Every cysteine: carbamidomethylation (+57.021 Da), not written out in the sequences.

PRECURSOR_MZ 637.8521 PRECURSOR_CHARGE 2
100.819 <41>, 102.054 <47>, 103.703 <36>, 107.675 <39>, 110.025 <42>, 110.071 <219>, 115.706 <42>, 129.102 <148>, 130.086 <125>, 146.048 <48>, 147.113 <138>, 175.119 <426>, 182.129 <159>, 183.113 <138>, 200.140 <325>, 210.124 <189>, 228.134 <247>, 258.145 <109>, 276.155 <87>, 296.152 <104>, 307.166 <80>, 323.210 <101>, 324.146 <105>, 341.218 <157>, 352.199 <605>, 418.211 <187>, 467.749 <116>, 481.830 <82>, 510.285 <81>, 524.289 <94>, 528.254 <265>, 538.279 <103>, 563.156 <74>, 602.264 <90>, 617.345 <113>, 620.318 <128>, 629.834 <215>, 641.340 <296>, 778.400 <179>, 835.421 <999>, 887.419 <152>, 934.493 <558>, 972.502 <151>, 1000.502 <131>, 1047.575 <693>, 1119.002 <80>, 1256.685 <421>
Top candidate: QVLVGHLTHDR
Confidence in the match: 0.99
Competing matches: none found
Modified residues: none
Chemical formula: C55H91N19O16
Calculated monoisotopic mass: 1273.6891 Da
Matched intensity: 64%
Cleavages seen: 7 of 10
Source protein: Dedicator of cytokinesis protein 4 (DOCK4, Q8N1I0)
Position in protein: 128-138
Taxon: Homo sapiens
Order not fixed by the main ion series: Q1-V2, T8-D10
Fragment assignments:
110.071 imm(H)
175.119 y1
200.140 a2
210.124 b2-H2O
228.134 b2
323.210 b3-H2O
341.218 b3
352.199 internal-HLT
418.211 y7^2+
467.749 y8^2+
524.289 y9^2+
528.254 y4
617.345 b6-NH3
641.340 y5
778.400 y6
835.421 y7
934.493 y8
1047.575 y9

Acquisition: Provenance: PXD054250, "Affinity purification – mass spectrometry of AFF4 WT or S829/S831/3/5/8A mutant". Sample from Homo sapiens. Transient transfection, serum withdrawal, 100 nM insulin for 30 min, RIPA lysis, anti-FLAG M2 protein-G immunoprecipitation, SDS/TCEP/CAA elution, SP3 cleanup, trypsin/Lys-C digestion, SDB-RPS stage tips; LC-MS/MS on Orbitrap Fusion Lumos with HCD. Protease: trypsin. Spectra from Orbitrap Fusion Lumos. The software merged each recognised isotope cluster into one peak at charge 1.